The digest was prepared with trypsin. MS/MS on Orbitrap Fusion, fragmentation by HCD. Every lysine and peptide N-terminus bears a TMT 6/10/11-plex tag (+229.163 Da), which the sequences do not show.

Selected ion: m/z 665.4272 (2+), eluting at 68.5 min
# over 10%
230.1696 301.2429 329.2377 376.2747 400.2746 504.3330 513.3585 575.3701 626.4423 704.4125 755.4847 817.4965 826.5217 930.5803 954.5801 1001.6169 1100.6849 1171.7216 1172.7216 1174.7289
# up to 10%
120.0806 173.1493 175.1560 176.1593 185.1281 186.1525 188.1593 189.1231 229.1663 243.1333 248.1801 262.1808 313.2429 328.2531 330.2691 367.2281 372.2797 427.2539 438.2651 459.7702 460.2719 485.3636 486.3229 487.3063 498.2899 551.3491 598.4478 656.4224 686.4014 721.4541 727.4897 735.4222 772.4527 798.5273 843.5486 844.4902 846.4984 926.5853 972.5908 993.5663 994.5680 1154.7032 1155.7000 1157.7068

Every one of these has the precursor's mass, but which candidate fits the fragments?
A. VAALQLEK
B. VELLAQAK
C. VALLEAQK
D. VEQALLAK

VALLEAQK, option C. Number of matched b and y ions: 6 for A, 6 for B, 14 for C and 4 for D.

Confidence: 99%
Assigned peaks: 376.2747 -> y1; 504.3330 -> y2; 575.3701 -> y3; 704.4125 -> y4; 817.4965 -> y5; 930.5803 -> y6; 1001.6169 -> y7; 329.2377 -> b1; 400.2746 -> b2; 513.3585 -> b3; 626.4423 -> b4; 755.4847 -> b5; 826.5217 -> b6; 954.5801 -> b7; 486.3229 -> y2-H2O; 487.3063 -> y2-NH3; 686.4014 -> y4-H2O; 301.2429 -> a1; 372.2797 -> a2; 485.3636 -> a3; 598.4478 -> a4; 727.4897 -> a5; 798.5273 -> a6; 926.5853 -> a7; 656.4224 -> precursor-H2O++; 185.1281 -> internal AL; 243.1333 -> internal LE; 427.2539 -> internal ALLE; 230.1696 -> cleaved tag